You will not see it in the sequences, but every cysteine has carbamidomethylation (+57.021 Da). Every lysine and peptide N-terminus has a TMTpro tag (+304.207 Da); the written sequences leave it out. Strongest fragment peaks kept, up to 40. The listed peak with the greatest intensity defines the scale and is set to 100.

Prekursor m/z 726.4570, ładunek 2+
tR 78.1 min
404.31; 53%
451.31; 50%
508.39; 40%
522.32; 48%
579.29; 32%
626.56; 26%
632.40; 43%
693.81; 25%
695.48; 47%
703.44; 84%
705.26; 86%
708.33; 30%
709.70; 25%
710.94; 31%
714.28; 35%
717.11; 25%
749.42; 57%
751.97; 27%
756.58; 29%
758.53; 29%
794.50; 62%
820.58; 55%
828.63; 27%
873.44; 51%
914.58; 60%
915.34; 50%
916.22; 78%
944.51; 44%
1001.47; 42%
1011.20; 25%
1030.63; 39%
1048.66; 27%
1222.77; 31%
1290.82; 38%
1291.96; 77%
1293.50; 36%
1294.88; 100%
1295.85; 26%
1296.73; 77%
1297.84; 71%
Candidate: VT[Formyl]VAGLAGK [probable]
PTMs: formylation on T2; Molecular formula: C53[13C]14H116N12[15N]4O18; Theoretical neutral mass: 1450.9005 Da; Matched intensity: 33%; Bond coverage: 6 of 8; Observed mass: 1450.899 Da
Fragment ions: y(1) (451.31), y(2) (508.39), y(3) (579.29), y(5) (749.42), y(6) (820.58), y(8) (1048.66), b(1) (404.31), b(3) (632.40), b(4) (703.44), b(6) (873.44), b(7) (944.51), b(8) (1001.47), parent-18(2+) (717.11)

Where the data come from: organism=Mus musculus. Mouse liver proteins digested with trypsin, peptides labelled with TMTpro 16-plex, pooled 1:1 across channels, C18 SPE; Orbitrap Eclipse LC-MS with hrMS2, SPS-MS3 or RTS-MS3 acquisition, with or without FAIMS. Conditions of this sample: material: liver; mixed channels: liver from 8 mouse strains (129S1/SvImJ, A/J, C57BL/6J, CAST/EiJ, NOD/ShiLtJ, NZO/HlLtJ, PWK/PhJ, WSB/EiJ). Protease used: trypsin. Precursors were fragmented using CID; instrument: Orbitrap Eclipse. Fragment m/z values are accurate only to about 0.5.